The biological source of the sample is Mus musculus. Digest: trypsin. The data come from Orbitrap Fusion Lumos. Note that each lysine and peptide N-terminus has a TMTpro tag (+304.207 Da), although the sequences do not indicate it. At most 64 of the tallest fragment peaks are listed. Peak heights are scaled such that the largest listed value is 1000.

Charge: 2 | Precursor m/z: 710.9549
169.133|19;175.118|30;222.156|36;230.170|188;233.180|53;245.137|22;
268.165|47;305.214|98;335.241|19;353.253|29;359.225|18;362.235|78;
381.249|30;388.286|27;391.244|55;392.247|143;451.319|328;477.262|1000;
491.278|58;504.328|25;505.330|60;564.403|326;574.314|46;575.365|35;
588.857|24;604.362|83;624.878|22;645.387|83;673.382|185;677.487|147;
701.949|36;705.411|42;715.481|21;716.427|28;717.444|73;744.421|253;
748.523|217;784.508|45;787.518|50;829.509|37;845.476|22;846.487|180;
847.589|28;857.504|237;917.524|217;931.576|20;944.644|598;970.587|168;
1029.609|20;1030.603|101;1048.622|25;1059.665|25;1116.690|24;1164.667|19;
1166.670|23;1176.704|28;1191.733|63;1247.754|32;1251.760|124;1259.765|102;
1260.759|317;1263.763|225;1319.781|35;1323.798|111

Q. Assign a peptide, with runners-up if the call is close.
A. GDPVAILK
ID confidence: confident

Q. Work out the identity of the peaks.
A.
268.165: PVA internal
305.214: cleaved tag
362.235: b1
381.249: PVAI internal
451.319: y1
477.262: b2
564.403: y2
574.314: b3
645.387: a4
673.382: b4
677.487: y3
701.949: p-H2O++
716.427: a5
744.421: b5
748.523: y4
829.509: a6
847.589: y5
857.504: b6
944.644: y6
970.587: b7
1059.665: y7

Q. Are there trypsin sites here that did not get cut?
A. No site was missed.